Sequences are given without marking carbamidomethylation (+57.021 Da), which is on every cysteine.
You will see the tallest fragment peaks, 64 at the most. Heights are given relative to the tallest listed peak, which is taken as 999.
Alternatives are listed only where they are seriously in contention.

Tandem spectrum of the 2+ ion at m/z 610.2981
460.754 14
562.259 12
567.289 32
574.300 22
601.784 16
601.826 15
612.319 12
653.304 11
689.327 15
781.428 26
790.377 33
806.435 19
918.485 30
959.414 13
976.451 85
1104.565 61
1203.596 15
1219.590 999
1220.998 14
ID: DWHK[hydroxyisobutyryl]FCLK
How sure: low, 40%
Interpreted peaks:
460.754 14 none
562.259 12 none
567.289 32 none
574.300 22 none
601.784 16 prec-NH3(2+)
601.826 15 none
612.319 12 none
653.304 11 b4
689.327 15 none
781.428 26 y5
790.377 33 none
806.435 19 none
918.485 30 y6
959.414 13 none
976.451 85 none
1104.565 61 y7
1203.596 15 none
1219.590 999 prec
1220.998 14 none

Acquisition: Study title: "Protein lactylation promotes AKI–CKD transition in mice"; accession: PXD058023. Sample organism: Mus musculus. Sample details: material: kidney. Digested with trypsin. Run on timsTOF Pro. Peaks come from MaxQuant's processed lists, in which most multiply charged fragments are given as 1+.